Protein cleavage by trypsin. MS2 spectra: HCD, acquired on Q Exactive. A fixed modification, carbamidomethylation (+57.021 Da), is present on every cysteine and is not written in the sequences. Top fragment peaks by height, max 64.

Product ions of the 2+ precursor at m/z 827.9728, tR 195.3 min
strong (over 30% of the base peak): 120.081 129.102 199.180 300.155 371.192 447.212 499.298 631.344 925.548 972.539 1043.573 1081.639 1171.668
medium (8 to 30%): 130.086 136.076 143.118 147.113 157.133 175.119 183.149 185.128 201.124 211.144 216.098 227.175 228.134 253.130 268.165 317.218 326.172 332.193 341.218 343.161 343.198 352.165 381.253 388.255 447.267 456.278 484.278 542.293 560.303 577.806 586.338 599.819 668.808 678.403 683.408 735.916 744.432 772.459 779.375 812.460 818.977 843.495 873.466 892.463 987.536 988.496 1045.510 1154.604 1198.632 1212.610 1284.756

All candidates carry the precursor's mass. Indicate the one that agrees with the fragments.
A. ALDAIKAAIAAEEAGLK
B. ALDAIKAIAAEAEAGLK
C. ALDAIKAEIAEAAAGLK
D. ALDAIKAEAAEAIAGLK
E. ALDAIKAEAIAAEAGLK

Answer: D
Matched b and y ions by option: 15 for A, 15 for B, 18 for C, 21 for D and 18 for E.

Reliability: very strong, 99%
Peak labels: 147.113: y1 +K, 317.218: y3 +GL, 388.255: y4 +A, 772.459: y8, 843.495: y9 +A, 972.539: y10 +E, 1043.573: y11 +A, 1171.668: y12 +K, 586.338: y12^2, 1284.756: y13 +I, 678.403: y14^2 +A, 735.916: y15^2 +D, 185.128: b2 +AL, 300.155: b3 +D, 371.192: b4 +A, 484.278: b5 +I, 683.408: b7 +KA, 812.460: b8 +E, 542.293: b11^2 +AAE, 1154.604: b12 +A, 577.806: b12^2, 129.102: y1-18, 130.086: y1-17, 157.133: a2, 343.198: a4, 456.278: a5, 343.161: internal-AEAA